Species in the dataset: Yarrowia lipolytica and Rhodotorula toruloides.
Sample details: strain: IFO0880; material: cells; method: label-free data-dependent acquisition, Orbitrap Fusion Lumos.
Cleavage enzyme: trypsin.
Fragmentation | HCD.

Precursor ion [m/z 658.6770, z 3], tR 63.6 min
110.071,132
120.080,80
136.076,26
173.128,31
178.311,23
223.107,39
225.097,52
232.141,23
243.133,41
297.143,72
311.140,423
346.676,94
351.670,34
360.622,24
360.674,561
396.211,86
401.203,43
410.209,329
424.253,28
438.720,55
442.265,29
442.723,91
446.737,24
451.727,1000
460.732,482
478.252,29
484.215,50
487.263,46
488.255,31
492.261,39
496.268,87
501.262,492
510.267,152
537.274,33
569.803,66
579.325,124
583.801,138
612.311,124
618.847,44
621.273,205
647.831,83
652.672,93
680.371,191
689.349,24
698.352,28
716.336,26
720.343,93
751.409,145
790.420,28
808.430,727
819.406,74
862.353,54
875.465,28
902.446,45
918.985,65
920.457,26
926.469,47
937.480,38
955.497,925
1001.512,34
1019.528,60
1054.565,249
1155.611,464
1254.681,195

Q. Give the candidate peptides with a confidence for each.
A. HSTTGHVVTVFGATSFLGR - 99%

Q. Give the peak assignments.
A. 110.071 H immonium, 120.080 F immonium, 225.097 b2, 232.141 y2, 311.140 b6^2, 351.670 b7-H2O^2, 360.674 b7^2, 401.203 b8-H2O^2, 410.209 b8^2, 451.727 b9-H2O^2, 460.732 b9^2, 478.252 y9^2, 484.215 b5, 501.262 b10-H2O^2, 510.267 b10^2, 569.803 y11-NH3^2, 579.325 y5, 583.801 b11^2, 612.311 b12^2, 621.273 b6, 647.831 b13^2, 652.672 precursor-H2O^3, 680.371 y6, 689.349 b14-H2O^2, 698.352 b14^2, 720.343 b7, 751.409 y7, 790.420 y8-H2O, 808.430 y8, 819.406 b8, 875.465 y17^2, 902.446 b9-H2O, 918.985 y18^2, 920.457 b9, 937.480 y9-H2O, 955.497 y9, 1001.512 b10-H2O, 1019.528 b10, 1054.565 y10, 1155.611 y11, 1254.681 y12